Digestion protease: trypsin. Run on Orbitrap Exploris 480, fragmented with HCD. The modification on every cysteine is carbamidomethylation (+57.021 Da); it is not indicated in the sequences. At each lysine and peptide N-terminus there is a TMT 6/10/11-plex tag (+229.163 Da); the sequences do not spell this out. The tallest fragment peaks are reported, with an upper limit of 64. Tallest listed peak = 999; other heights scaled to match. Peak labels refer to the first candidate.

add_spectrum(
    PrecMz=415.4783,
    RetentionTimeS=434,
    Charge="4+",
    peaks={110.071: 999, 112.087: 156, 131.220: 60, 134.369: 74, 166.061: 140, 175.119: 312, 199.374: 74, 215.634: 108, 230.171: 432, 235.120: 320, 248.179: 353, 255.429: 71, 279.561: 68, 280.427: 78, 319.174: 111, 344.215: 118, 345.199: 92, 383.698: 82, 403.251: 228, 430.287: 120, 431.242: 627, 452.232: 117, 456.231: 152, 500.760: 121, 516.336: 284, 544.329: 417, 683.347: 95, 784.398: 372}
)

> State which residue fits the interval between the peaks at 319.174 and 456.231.
The step is 137.057; histidine (H) has residue mass 137.059 and matches it.

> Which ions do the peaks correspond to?
175.119 y1
319.174 y3
456.231 y4
683.347 y6
784.398 y7
344.215 b2
431.242 b3
544.329 b4
383.698 y7-18^2
452.232 y8-18^2
500.760 y9-18^2
403.251 a3
516.336 a4
235.120 internal PH
110.071 H immonium
112.087 R-17 immonium
230.171 intact tag

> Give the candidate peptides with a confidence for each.
GGSLPPHTQVHGSR
Estimated confidence: 0.99
Competing matches: none in contention

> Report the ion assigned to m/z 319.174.
m/z: 319.174 | Ion: y3 | Description: the last 3 residues (GSR), charge 1+

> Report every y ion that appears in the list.
y1, y3, y4, y6 and y7.

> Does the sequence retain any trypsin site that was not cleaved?
Missed sites: 0.

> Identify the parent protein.
Basement membrane-specific heparan sulfate proteoglycan core protein (HSPG2, P98160), residues 2088 to 2101.